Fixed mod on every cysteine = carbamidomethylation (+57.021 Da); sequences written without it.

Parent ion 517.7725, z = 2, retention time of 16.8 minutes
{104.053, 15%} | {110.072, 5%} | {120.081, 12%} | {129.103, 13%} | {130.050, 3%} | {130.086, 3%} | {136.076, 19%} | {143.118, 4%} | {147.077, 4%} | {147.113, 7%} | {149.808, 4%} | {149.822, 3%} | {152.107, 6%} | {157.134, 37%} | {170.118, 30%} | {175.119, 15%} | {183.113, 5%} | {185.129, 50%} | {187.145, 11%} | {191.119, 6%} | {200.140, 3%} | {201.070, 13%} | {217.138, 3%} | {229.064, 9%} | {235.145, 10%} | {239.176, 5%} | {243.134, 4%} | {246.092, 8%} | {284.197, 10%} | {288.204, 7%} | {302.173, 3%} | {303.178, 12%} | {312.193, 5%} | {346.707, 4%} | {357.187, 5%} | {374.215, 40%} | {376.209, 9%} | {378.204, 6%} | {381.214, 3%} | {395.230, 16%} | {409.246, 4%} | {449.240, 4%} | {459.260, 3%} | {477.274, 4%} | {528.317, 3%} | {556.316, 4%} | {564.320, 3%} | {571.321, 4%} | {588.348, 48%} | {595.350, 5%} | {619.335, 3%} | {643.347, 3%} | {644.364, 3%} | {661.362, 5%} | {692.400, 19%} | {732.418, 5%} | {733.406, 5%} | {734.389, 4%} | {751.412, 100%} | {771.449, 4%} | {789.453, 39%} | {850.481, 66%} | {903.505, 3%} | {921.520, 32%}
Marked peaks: 147.113: y1 +K, 381.214: y3 +FS, 595.350: y4 +K(+86.04), 692.400: y5 +P, 346.707: y5^2+, 789.453: y6 +P, 395.230: y6^2+, 903.505: y7 +N, 246.092: b2 +MN, 129.103: y1-H2O, 130.086: y1-NH3, 771.449: y6-H2O, 229.064: b2-NH3, 104.053: M immonium, 120.081: F immonium
Proposed peptide: MNPPK(+86.04)FSK - probable, 90%
Modified residues: hydroxyisobutyrylation on K5; Molecular formula: C47H75N11O13S; Precursor mass error: +3.7 ppm; Intensity explained: 20%; Order not shown by the fragments: F6-S7

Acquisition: Taxonomy: Mus musculus. Digest: trypsin. Instrument used: Q Exactive Plus. Fragmentation used: HCD.